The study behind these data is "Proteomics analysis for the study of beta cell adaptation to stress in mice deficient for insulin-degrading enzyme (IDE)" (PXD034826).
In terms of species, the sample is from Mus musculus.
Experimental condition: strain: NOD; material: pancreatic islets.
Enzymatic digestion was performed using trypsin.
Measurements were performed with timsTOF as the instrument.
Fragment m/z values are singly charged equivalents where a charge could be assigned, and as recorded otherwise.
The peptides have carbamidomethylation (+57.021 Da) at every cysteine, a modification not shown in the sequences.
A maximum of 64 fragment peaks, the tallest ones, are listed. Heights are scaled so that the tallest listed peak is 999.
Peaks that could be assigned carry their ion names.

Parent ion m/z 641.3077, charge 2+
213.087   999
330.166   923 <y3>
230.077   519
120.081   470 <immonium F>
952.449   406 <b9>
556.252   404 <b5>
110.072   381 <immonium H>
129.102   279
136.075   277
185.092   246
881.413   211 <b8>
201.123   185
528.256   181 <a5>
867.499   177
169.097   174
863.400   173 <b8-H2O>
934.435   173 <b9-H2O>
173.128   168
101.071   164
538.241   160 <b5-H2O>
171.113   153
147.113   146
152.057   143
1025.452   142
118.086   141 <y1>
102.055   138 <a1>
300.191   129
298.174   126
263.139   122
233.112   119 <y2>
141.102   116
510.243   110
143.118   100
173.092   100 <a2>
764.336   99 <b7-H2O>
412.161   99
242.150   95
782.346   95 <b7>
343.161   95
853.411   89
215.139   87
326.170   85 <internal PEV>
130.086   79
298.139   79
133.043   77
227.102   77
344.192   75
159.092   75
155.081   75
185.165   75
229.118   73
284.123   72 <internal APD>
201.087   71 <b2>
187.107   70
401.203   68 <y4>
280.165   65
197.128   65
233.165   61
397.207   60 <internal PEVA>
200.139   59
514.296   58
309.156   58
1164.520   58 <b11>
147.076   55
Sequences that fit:
#1 EAAFHPEVAPDV | 99%
Monoisotopic mass: 1280.6037 Da; Precursor mass error: -2.2 ppm; Bond coverage: 7 of 11; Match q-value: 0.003; Termini: one end was not made by the enzyme; Stretches of unproven order: E1-A2, A3-H5, P6-E7